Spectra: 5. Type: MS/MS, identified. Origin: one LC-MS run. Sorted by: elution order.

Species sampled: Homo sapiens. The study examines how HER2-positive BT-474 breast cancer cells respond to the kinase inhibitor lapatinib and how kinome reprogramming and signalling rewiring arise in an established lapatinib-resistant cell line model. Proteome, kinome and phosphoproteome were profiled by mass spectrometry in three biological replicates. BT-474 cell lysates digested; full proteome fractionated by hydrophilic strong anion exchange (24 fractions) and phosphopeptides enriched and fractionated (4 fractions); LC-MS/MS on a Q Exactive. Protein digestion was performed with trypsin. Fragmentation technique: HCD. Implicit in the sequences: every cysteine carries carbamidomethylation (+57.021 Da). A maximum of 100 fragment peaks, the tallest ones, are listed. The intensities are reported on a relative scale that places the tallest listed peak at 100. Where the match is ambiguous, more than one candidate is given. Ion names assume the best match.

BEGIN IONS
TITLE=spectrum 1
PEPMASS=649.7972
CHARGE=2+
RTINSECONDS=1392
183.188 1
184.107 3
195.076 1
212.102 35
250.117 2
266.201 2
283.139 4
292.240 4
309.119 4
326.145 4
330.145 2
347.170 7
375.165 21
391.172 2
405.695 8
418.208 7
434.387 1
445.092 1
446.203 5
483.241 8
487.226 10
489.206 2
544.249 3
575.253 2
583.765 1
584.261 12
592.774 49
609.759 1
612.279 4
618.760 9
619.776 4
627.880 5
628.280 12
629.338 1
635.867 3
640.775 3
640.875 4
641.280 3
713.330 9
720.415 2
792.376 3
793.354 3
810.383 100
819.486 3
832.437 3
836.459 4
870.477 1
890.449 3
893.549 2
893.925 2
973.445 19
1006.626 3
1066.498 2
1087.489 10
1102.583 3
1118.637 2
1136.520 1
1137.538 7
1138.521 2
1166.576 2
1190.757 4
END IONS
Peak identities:
- a2, 184.107
- b2, 212.102
- b3-17, 309.119
- b3, 326.145
- int. PNY, 375.165
- y7^2, 405.695
- y4, 483.241
- y8^2, 487.226
- b4, 489.206
- y9^2, 544.249
- y10-18^2, 583.765
- y10-17^2, 584.261
- y10^2, 592.774
- y5, 612.279
- precursor-17^2, 641.280
- y6, 713.330
- y7-18, 792.376
- y7-17, 793.354
- y7, 810.383
- y8, 973.445
- y9, 1087.489
First choice: [+43.0058]-APNYPTEGNHR
Estimated probability: 99%
Competing matches: none
Monoisotopic mass: 1297.5800 Da
Taxon: Homo sapiens

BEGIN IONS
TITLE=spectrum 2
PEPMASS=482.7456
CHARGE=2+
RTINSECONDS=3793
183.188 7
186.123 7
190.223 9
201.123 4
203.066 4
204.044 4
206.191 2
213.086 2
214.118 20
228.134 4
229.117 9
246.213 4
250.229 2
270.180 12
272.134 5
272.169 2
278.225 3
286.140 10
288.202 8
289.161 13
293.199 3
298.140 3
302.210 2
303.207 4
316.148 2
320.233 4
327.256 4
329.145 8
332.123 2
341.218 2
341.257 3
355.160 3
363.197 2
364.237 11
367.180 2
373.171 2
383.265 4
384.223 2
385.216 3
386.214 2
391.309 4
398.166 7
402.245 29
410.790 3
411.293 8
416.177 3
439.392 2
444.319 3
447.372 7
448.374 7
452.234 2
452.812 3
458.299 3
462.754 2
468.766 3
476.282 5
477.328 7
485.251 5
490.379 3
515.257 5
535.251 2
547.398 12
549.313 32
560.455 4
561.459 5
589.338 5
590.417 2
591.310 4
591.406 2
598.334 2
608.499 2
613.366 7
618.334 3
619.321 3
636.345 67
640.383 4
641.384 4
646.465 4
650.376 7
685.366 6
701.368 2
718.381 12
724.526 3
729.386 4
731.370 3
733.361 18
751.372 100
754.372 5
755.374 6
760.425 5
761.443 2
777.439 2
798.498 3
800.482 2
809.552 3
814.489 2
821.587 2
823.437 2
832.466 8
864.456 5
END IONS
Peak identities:
- a2, 186.123
- int. LD-28, 201.123
- int. DS, 203.066
- b2, 214.118
- int. LN, 228.134
- int. LD, 229.117
- y2-17, 272.134
- y2, 289.161
- int. LDS-18, 298.140
- int. LDS, 316.148
- b3, 329.145
- y6-18^2, 367.180
- y3-17, 385.216
- b4-18, 398.166
- y3, 402.245
- b4, 416.177
- y4, 549.313
- y5-18, 618.334
- y5-17, 619.321
- y5, 636.345
- y6-18, 733.361
- y6, 751.372
- y7, 864.456
First choice: [+43.0058]-GLDSFLNR
Estimated probability: 99%
Competing matches: none
Monoisotopic mass: 963.4774 Da
Taxon: Homo sapiens

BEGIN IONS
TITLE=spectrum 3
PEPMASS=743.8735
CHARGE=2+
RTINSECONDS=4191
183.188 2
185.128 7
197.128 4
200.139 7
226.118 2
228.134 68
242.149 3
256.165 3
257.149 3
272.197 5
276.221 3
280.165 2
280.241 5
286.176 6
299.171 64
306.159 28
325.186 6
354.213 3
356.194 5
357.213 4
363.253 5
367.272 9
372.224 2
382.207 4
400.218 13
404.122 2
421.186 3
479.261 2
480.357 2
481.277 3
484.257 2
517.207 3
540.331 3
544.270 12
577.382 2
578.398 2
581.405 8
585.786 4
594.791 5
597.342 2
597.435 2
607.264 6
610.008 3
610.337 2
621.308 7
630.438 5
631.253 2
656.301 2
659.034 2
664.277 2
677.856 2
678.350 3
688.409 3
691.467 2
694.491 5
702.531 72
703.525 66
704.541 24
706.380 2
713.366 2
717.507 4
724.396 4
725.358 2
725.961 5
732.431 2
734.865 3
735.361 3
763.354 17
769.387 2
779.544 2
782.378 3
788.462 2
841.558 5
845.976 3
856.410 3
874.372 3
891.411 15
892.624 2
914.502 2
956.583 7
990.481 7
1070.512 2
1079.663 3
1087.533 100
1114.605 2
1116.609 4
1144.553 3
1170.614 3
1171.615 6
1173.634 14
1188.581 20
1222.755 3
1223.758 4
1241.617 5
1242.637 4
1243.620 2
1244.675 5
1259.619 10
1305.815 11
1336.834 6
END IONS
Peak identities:
- int. IA, 185.128
- int. PV, 197.128
- a2, 200.139
- b2, 228.134
- int. IAT, 286.176
- b3, 299.171
- y2, 306.159
- int. PVQ, 325.186
- a4, 372.224
- b4-18, 382.207
- b4, 400.218
- y3, 421.186
- b5-18, 479.261
- int. PVQGV, 481.277
- y9^2, 544.270
- y10-18^2, 585.786
- y10^2, 594.791
- y4, 607.264
- y11-18^2, 621.308
- b7-18, 706.380
- b7, 724.396
- precursor-18^2, 734.865
- precursor-17^2, 735.361
- y6, 763.354
- y7, 891.411
- y8, 990.481
- y9-17, 1070.512
- y9, 1087.533
- y10, 1188.581
- y11-18, 1241.617
- y11, 1259.619
First choice: [+43.0058]-AIATPVQGVWDMR
Estimated probability: 99%
Competing matches: none
Monoisotopic mass: 1485.7398 Da
Taxon: Homo sapiens

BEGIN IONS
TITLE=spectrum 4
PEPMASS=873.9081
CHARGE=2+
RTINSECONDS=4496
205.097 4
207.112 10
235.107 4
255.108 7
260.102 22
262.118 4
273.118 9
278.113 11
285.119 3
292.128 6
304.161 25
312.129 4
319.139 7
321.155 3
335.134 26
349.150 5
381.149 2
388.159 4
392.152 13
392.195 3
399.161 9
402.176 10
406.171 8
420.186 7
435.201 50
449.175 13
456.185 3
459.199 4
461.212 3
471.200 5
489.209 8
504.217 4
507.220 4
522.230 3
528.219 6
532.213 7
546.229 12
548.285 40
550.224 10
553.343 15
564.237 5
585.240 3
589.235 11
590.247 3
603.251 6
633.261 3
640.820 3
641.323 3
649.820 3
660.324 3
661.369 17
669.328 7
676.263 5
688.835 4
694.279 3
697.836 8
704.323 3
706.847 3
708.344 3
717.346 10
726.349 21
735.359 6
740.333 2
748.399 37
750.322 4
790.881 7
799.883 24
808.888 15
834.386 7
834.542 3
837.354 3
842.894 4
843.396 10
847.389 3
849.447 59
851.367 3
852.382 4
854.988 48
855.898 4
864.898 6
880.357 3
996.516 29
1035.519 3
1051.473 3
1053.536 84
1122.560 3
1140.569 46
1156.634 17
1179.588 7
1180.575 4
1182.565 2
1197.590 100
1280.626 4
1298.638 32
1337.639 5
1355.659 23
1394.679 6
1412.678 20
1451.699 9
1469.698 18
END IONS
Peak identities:
- int. FG, 205.097
- b2-18, 260.102
- int. FGG, 262.118
- int. GGGT, 273.118
- b2, 278.113
- int. SGF, 292.128
- y2, 304.161
- int. FGGG, 319.139
- b3, 335.134
- int. GSGF, 349.150
- b4, 392.152
- y3, 435.201
- b5, 449.175
- a6, 522.230
- b6-18, 532.213
- y4, 548.285
- b6, 550.224
- b7-18, 589.235
- y12-18^2, 640.820
- y12-18^2 isotope, 641.323
- y12^2, 649.820
- y5, 661.369
- y13-18^2, 669.328
- b8-18, 676.263
- b8, 694.279
- y14-18^2, 697.836
- y14^2, 706.847
- y15-18^2, 726.349
- y15^2, 735.359
- y6, 748.399
- y16-18^2, 799.883
- y16^2, 808.888
- y7, 849.447
- precursor-18^2, 864.898
- b10-18, 880.357
- y8, 996.516
- y9-18, 1035.519
- y9, 1053.536
- y10-18, 1122.560
- y10, 1140.569
- y11-18, 1179.588
- y11, 1197.590
- y12-18, 1280.626
- y12, 1298.638
- y13-18, 1337.639
- y13, 1355.659
- y14-18, 1394.679
- y14, 1412.678
- y15-18, 1451.699
- y15, 1469.698
First choice: [+43.0058]-SFGGGTGSGFTSLLMER
Estimated probability: 99%
Competing matches: none
Monoisotopic mass: 1745.8043 Da

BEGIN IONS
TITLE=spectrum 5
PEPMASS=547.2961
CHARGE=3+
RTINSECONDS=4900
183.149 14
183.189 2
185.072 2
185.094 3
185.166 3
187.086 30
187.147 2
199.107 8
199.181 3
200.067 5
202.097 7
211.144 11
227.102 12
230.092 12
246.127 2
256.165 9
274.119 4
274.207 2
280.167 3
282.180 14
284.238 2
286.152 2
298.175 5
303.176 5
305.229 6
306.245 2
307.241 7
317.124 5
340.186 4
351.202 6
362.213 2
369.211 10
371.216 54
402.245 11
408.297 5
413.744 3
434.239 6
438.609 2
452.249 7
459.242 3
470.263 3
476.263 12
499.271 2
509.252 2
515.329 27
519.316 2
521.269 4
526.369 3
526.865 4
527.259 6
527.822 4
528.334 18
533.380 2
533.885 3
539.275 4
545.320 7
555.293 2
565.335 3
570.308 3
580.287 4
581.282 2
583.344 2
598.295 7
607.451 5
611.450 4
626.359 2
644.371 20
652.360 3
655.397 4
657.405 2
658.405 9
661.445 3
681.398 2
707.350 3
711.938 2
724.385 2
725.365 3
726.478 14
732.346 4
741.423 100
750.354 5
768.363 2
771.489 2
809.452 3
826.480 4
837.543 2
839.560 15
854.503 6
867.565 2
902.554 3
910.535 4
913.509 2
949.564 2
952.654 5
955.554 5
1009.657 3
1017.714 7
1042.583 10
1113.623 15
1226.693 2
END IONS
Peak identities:
- int. PI-28, 183.149
- int. SP, 185.094
- int. PE-28, 199.107
- a1, 202.097
- int. PI, 211.144
- int. PE, 227.102
- b1, 230.092
- int. SPI-18, 280.167
- int. PIA, 282.180
- y2-17, 286.152
- int. SPI, 298.175
- y2, 303.176
- b2, 317.124
- int. LPE, 340.186
- y6-18^2, 362.213
- int. SPIA, 369.211
- y6^2, 371.216
- y3, 402.245
- int. ELVQ, 470.263
- b4-18, 509.252
- y4, 515.329
- b4, 527.259
- b5-18, 580.287
- int. PIASTL, 583.344
- b5, 598.295
- y5-18, 626.359
- y5, 644.371
- y6, 741.423
- b7-18, 768.363
- y7, 854.503
- y8, 955.554
- y9, 1042.583
- y10, 1113.623
First choice: [+43.0058]-WSPIASTLPELVQR
Estimated probability: 99%
Competing matches: none
Monoisotopic mass: 1638.8730 Da
Taxon: Homo sapiens